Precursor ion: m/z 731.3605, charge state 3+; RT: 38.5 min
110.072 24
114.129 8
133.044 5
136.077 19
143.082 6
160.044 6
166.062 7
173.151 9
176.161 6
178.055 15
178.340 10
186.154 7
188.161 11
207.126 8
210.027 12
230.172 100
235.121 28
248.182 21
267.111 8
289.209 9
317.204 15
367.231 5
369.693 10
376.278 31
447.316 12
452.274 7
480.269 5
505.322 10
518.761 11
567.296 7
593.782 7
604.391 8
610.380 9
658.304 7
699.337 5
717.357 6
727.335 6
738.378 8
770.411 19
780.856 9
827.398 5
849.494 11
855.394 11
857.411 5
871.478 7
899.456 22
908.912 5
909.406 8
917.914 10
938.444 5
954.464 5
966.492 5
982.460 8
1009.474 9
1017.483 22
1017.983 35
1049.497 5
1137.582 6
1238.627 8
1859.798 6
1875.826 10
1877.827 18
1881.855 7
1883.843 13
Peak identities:
  230.172 cleaved tag
  376.278 y1
  110.072 Imm-H
  136.077 Imm-Y
  317.204 b1
  855.394 b5
  849.494 y6
  505.322 y2
  289.209 a1
  604.391 y3
  1238.627 y9
  909.406 b14++ isotope
  567.296 b3
  452.274 a2
  1137.582 y8
  727.335 b4
  908.912 b14++
  938.444 y14++
  480.269 b2
  954.464 b6
  827.398 a5
  133.044 Imm-C(cam)
  699.337 a4
Best candidate: (+229.16)-SYSC(+57.02)QVTHEGSTVEK(+229.16) with a sodium ion in place of a proton (+21.982 Da) (unlocalised) [90%]

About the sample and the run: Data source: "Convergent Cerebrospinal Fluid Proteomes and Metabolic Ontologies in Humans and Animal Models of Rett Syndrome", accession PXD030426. Species in the dataset: Homo sapiens and Rattus norvegicus. Peptides were generated by digestion with trypsin. The instrument was Orbitrap Fusion Lumos, and the fragmentation method was HCD.